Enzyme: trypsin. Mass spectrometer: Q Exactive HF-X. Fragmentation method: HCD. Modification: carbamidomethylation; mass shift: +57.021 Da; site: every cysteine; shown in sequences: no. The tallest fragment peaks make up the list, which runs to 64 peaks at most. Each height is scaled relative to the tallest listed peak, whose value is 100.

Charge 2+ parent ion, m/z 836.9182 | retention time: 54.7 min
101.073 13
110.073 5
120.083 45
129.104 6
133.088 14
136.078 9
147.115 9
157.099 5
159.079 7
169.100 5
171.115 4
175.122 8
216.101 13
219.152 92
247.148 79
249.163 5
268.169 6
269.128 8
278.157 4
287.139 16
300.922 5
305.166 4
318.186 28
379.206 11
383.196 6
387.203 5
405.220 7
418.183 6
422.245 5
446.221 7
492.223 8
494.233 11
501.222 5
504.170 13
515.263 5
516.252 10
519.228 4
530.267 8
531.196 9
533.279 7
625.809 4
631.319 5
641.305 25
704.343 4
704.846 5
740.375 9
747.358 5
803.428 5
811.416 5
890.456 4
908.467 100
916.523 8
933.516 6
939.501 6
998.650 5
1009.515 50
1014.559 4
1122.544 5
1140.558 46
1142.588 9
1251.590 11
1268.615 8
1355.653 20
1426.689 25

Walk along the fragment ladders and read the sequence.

The precursor ion (m/z 836.9182, charge 2+) has a neutral mass of 1671.822 Da.

y fragments, read from the C-terminus, starting with one water and one proton (19.018):
y1 147.115: +128.097 = K
y2 278.157: +131.042 = M
y3 379.206: +101.049 = T
y4 494.233: +115.027 = D
y5 641.305: +147.072 = F
y6 740.375: +99.070 = V
y7 811.416: +71.041 = A
y8 908.467: +97.051 = P
y9 1009.515: +101.048 = T
y10 1140.558: +131.043 = M
y11 1268.615: +128.057 = Q
y12 1355.653: +87.038 = S
y13 1426.689: +71.036 = A
Whole peptide (MH+) minus the last y ion: 246.14 = a gap that fits F + V (order open)

b fragments, read from the N-terminus, starting with one proton (1.007):
b2 247.148: +246.141 = a gap that fits F + V (order open)
b3 318.186: +71.038 = A
b4 405.220: +87.034 = S
b5 533.279: +128.059 = Q

Partial sequence: <gap 246.141>ASQMTPAVFDTMK.

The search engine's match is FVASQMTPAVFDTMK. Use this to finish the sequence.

246.141 Da is FV, whose residues add up to 246.137.
Calculated mass 1671.800 Da; observed 1671.822 Da.

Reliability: 0.99
Peak annotations:
immonium Q 101.073
immonium F 120.083
y1-18 129.104
y1 147.115
internal AS 159.079
internal PA 169.100
internal VA 171.115
internal SQ 216.101
a2 219.152
b2 247.148
internal PAV 268.169
internal ASQ-18 269.128
y2 278.157
internal ASQ 287.139
b3 318.186
y3 379.206
b4 405.220
internal ASQM 418.183
y8-17^2 446.221
y4 494.233
b5-18 515.263
b5-17 516.252
internal PAVFD 530.267
b5 533.279
y11-18^2 625.809
internal PAVFDT 631.319
y5 641.305
y13-18^2 704.846
y6 740.375
b7-18 747.358
y7 811.416
y8-18 890.456
y8 908.467
y9 1009.515
y10-18 1122.544
y10 1140.558
y11-17 1251.590
y11 1268.615
y12 1355.653
y13 1426.689